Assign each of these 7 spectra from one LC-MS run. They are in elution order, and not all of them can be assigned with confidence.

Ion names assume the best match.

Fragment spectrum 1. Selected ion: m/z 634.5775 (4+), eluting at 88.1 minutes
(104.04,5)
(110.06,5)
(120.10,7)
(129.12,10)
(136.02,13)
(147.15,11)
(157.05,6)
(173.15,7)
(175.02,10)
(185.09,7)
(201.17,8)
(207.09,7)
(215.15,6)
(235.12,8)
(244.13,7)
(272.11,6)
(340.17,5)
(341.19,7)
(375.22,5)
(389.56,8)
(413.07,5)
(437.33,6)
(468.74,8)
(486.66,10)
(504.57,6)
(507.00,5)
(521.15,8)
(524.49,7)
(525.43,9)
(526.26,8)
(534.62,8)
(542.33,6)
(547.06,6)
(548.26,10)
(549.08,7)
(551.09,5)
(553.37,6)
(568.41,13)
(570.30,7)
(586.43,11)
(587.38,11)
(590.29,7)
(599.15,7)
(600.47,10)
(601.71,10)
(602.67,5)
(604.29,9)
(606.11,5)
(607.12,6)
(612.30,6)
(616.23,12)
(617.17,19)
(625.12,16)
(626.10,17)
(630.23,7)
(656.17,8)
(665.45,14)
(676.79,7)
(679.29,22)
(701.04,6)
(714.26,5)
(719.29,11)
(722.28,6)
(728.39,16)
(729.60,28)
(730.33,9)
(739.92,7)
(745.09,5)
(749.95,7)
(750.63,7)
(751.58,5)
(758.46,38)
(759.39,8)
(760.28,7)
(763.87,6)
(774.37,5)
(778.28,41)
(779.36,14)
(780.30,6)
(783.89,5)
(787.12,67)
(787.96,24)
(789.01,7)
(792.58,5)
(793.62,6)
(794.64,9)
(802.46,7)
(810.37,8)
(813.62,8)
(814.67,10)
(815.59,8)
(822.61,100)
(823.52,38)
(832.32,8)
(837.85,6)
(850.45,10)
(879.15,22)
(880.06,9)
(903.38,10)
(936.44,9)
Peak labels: no assignments
Hits: not identified

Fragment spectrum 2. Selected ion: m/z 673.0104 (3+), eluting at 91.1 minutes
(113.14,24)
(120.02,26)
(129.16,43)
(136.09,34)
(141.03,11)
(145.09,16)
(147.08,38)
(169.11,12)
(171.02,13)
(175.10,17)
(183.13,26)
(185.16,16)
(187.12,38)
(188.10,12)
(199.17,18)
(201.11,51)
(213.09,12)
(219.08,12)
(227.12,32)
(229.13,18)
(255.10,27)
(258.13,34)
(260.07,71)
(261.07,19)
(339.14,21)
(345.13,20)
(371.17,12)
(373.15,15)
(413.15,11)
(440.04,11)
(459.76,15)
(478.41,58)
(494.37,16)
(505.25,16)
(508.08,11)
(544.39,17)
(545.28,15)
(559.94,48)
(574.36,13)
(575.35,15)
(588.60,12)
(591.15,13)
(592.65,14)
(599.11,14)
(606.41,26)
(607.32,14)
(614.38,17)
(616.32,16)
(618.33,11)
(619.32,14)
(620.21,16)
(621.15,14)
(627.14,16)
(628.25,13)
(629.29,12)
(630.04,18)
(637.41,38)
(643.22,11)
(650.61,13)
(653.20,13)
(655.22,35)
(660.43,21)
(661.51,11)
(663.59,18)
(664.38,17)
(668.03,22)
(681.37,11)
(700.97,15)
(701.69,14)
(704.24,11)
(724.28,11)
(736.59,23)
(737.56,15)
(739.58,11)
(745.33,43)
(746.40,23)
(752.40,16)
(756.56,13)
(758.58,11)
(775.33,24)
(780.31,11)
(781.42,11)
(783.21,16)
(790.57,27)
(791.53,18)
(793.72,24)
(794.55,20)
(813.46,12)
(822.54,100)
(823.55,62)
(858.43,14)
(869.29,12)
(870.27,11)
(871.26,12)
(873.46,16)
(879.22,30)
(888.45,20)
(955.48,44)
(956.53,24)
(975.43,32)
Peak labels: 745.33 -> y6, 873.46 -> y8, 606.41 -> y11++, 736.59 -> y13++, 822.54 -> y15++, 145.09 -> b2, 373.15 -> b4, 260.07 -> y2 or b3, 879.22 -> y16++ or b17++, 746.40 -> y6 isotope
Hits:
1. SGDLGDMEPLKGAPLM(ox)QKI selected as M+1, probability 95%
Bonds covered: 6 of 18
Source protein: Catenin delta-1 (Ctnnd1, P30999)
Species: Mus musculus
Residues whose order the peaks leave open: S1-G2, D3-L4, G5-D6, M7-E8, P9-K11, G12-A13, P14-I19

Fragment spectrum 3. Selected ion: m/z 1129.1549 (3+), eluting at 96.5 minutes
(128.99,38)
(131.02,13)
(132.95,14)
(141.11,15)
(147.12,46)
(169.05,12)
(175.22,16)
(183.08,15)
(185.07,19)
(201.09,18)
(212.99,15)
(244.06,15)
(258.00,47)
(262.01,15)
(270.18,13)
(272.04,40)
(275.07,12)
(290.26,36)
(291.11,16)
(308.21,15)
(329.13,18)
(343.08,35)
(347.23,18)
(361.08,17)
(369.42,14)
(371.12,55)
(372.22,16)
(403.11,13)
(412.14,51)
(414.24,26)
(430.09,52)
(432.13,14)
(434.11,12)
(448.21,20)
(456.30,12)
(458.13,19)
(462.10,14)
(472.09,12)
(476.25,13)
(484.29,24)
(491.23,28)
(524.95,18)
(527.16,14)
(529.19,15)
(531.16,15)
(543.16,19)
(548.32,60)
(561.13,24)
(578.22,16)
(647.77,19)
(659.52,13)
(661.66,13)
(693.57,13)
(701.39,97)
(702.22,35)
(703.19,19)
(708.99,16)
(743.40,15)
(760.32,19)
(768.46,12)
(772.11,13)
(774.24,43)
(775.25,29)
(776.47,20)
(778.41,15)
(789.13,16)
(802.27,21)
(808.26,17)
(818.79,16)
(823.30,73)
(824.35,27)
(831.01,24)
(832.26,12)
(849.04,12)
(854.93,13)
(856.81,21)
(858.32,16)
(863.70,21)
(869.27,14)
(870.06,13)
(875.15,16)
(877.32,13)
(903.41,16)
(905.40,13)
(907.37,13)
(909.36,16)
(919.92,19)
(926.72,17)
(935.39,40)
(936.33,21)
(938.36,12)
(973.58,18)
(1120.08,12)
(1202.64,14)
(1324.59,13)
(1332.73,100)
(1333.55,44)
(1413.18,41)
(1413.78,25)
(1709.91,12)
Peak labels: 175.22 -> y1, 823.30 -> y7, 412.14 -> y7++, 938.36 -> y8, 647.77 -> y11++, 858.32 -> y14++, 935.39 -> y16++, 1202.64 -> y21++, 802.27 -> y21+++, 1332.73 -> y23++, 290.26 -> b2, 361.08 -> b3, 448.21 -> b4, 561.13 -> b5, 329.13 -> y3-NH3, 272.04 -> b2-H2O, 343.08 -> b3-H2O, 430.09 -> b4-H2O, 543.16 -> b5-H2O, 262.01 -> a2, 824.35 -> y7 isotope
Hits:
1. EC(cam)ASLC(cam)PYPARPLPGTC(cam)C(cam)PVC(cam)DGC(cam)FLNGR selected as M+1, probability 99%
Bonds covered: 12 of 28
Source protein: Kielin/chordin-like protein (Kcp, Q3U492)
Species: Mus musculus
Residues whose order the peaks leave open: E1-C2, P7-Y8, P9-L13, P14-G15, T16-C18, P19-C21, G23-G28

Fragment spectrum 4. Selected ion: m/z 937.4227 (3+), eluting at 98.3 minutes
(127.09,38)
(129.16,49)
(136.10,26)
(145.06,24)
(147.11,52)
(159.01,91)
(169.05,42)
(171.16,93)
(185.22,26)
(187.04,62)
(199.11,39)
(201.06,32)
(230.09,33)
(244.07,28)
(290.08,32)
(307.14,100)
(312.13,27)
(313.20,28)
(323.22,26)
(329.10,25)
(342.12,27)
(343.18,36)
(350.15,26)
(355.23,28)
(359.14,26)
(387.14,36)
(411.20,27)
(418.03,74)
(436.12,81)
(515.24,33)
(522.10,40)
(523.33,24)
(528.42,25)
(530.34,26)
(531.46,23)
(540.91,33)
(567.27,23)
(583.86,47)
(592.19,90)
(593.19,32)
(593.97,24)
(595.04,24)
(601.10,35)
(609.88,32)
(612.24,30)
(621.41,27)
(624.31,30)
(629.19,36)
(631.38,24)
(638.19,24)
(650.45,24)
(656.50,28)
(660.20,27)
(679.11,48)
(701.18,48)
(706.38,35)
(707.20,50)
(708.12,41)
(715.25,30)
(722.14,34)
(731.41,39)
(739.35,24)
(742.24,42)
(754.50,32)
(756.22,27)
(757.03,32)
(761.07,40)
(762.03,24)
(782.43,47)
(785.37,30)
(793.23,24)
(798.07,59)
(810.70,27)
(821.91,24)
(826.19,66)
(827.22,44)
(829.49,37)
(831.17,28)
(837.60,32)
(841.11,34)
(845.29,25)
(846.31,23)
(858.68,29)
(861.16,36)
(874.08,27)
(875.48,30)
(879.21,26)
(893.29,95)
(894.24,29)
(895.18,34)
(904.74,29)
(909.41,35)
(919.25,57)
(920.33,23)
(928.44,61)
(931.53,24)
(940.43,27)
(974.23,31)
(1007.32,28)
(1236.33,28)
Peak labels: 147.11 -> y1, 307.14 -> y2, 436.12 -> y3, 592.19 -> y5, 707.20 -> y6, 893.29 -> y8, 1007.32 -> y9, 1236.33 -> y11, 761.07 -> y14++, 199.11 -> b2, 313.20 -> b3, 679.11 -> b6, 826.19 -> b7, 171.16 -> a2, 136.10 -> Y immonium, 159.01 -> W immonium, 593.19 -> y5 isotope, 827.22 -> b7 isotope, 894.24 -> y8 isotope
Hits:
1. VVNNDHFLYWGDITQNGEDGVEC(cam)K selected as M+1, probability 95%
Bonds covered: 13 of 23
Source protein: Rho GTPase-activating protein 5 (Arhgap5, P97393)
Species: Mus musculus
Residues whose order the peaks leave open: N4-H6, L8-W10, G11-I13, T14-Q15, G17-E18, G20-V21

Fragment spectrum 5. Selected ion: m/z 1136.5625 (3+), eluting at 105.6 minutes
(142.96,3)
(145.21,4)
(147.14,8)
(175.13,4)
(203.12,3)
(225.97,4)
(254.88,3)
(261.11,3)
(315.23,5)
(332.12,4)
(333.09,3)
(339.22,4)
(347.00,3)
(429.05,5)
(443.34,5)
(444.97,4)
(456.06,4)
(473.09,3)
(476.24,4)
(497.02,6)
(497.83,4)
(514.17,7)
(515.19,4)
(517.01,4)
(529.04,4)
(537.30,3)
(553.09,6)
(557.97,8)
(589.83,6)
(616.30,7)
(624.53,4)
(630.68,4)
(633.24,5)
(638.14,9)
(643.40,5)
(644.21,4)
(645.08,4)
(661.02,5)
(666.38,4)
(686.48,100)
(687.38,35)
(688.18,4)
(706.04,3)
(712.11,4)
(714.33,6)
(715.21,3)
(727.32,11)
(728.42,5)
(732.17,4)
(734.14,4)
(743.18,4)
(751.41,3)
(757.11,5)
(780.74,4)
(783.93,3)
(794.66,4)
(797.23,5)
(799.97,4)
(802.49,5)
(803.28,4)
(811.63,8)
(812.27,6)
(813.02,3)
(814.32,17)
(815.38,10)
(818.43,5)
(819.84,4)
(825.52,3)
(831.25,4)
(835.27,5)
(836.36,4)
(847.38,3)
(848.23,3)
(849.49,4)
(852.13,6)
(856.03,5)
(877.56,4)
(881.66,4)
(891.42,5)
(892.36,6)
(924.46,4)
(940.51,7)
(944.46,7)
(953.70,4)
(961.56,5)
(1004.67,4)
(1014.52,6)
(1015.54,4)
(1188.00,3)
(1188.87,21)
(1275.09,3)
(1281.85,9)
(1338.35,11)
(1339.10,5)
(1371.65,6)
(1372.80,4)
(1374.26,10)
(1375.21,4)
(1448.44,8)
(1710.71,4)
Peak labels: 175.13 -> y1, 727.32 -> y6, 814.32 -> y7, 1014.52 -> y9, 638.14 -> y11++, 1371.65 -> y12, 686.48 -> y12++, 1281.85 -> y23++, 1338.35 -> y24++, 1374.26 -> y25++, 142.96 -> b2, 514.17 -> b6, 1188.87 -> y22++ or b23-H2O++, 728.42 -> y6 isotope, 815.38 -> y7 isotope, 1015.54 -> y9 isotope, 1372.80 -> y12 isotope
Hits:
1. AAGEGQFANWPQGN(deam)RLPGALPPYAESPPC(cam)VVR, probability 20%
2. AAGEGQFAN(deam)WPQGNRLPGALPPYAESPPC(cam)VVR, probability 5%
3. AAGEGQFANWPQGNRLPGALPPYAESPPC(cam)VVR selected as M+1, probability 5%
4. something unlisted, probability 70%

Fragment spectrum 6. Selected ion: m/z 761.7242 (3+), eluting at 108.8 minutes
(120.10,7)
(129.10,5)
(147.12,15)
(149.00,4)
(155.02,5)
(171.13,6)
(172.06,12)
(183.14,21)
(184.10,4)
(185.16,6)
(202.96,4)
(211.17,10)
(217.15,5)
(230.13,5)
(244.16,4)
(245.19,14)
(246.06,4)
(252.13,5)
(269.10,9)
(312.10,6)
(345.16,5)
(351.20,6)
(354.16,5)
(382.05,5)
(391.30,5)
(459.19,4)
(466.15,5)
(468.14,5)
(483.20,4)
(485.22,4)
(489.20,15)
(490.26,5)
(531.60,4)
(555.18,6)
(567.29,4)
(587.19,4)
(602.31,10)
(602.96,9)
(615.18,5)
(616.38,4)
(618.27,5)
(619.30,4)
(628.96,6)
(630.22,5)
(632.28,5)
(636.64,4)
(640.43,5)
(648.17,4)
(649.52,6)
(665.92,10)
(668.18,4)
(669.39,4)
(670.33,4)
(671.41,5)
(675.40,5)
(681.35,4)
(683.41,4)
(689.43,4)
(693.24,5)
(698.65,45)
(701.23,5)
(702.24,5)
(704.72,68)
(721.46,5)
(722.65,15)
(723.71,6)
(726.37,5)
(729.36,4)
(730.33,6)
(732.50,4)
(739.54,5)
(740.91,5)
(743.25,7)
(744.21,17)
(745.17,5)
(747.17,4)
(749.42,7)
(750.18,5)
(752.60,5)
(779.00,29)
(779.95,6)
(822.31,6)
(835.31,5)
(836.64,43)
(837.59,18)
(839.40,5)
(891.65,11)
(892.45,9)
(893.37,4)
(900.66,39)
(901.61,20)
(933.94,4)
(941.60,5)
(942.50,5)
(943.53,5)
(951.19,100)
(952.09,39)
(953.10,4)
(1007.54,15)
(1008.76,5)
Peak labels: 489.20 -> y4, 245.19 -> y4++, 701.23 -> y6, 665.92 -> y11++, 722.65 -> y12++, 779.00 -> y13++, 836.64 -> y14++, 900.66 -> y15++, 951.19 -> y16++, 1007.54 -> y17++, 704.72 -> y18+++, 172.06 -> b2, 269.10 -> b3, 483.20 -> b5, 726.37 -> b7, 839.40 -> b8, 891.65 -> y15-H2O++, 490.26 -> y4 isotope
Hits:
1. GNPLTQDILNLC(cam)LEPDGTRR selected as M+1, probability 99%
Bonds covered: 10 of 19
Source protein: CCR4-NOT transcription complex subunit 6 (Cnot6, Q8K3P5)
Species: Mus musculus
Residues whose order the peaks leave open: G1-N2, N10-E14, P15-D16, G17-R20

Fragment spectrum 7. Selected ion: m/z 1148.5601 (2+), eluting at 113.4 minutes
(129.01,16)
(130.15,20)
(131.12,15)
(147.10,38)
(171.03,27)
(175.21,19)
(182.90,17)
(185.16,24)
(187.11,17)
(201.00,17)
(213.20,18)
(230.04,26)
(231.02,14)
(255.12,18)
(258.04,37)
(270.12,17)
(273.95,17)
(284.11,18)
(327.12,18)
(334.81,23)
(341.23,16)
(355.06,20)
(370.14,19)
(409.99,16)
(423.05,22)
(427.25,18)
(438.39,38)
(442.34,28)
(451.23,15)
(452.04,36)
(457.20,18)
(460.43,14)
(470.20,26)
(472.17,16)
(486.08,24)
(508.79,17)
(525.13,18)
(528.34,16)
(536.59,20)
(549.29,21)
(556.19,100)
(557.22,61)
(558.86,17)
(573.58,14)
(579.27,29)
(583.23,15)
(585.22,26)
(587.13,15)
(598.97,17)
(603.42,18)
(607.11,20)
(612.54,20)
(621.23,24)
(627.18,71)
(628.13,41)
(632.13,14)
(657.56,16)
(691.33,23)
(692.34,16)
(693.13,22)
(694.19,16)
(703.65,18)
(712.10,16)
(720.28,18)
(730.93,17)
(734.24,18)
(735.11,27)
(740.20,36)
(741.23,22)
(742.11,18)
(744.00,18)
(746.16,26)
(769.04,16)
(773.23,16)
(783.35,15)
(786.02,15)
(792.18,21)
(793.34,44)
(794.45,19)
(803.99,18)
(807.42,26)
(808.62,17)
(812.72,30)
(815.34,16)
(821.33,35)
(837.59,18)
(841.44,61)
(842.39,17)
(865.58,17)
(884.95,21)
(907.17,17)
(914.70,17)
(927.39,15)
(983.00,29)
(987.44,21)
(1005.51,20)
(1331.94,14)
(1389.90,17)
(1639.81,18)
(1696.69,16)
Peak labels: 175.21 -> y1, 1005.51 -> y9, 1639.81 -> y15, 1696.69 -> y16, 258.04 -> b2, 486.08 -> b4, 907.17 -> b8, 583.23 -> b5-NH3, 230.04 -> a2, 792.18 -> a7, 987.44 -> b9-NH3 or y9-H2O
Hits:
1. WALDNGYSPVTSYTIAPVAN(deam)R, probability 80%
2. something unlisted, probability 20%

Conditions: Taxonomy: Mus musculus. The sample: material: foetal testis; time: embryonic day 16.5; genotype: Spocd1 HA-tagged (Spocd1HA/+); treatment: benzonase; extract: anti-HA immunoprecipitation. The proteins underwent trypsin digestion. Note that the data were acquired on Orbitrap Fusion Lumos with HCD fragmentation. Low-resolution MS/MS; allow 0.5 m/z on fragment masses.